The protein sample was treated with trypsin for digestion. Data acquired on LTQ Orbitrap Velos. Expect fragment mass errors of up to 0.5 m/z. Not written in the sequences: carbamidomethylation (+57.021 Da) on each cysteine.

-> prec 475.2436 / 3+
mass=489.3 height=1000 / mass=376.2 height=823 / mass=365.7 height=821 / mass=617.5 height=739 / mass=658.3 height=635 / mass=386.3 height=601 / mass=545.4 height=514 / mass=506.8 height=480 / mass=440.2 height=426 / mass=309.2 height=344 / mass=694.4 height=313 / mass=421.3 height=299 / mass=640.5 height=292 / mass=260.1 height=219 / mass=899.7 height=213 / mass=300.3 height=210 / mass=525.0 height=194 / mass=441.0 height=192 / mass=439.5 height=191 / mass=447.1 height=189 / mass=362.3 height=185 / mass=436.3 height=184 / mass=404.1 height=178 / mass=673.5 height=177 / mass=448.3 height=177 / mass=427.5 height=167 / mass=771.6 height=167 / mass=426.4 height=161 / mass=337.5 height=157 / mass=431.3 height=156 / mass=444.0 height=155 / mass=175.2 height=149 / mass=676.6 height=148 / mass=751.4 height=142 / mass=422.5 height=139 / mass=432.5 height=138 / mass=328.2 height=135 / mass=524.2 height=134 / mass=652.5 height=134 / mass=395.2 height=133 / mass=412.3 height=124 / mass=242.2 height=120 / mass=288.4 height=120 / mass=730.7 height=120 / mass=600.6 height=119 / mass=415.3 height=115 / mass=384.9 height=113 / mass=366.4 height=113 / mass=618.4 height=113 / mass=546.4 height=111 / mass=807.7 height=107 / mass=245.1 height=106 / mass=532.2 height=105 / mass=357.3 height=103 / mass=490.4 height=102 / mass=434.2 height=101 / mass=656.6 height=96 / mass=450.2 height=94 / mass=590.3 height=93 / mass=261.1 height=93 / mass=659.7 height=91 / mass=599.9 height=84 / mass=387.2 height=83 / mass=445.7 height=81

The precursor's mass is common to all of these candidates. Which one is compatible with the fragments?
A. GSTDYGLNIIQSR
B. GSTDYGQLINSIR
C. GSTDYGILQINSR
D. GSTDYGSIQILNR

Choose C, GSTDYGILQINSR.

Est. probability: 0.99
Fragment annotation: 175.2 y1; 309.2 y5++; 365.7 y6++; 376.2 y3; 489.3 y4; 490.4 y4 iso1; 524.2 b5; 525.0 b10++; 617.5 y5; 618.4 y5 iso1; 640.5 y11++; 694.4 b7; 730.7 y6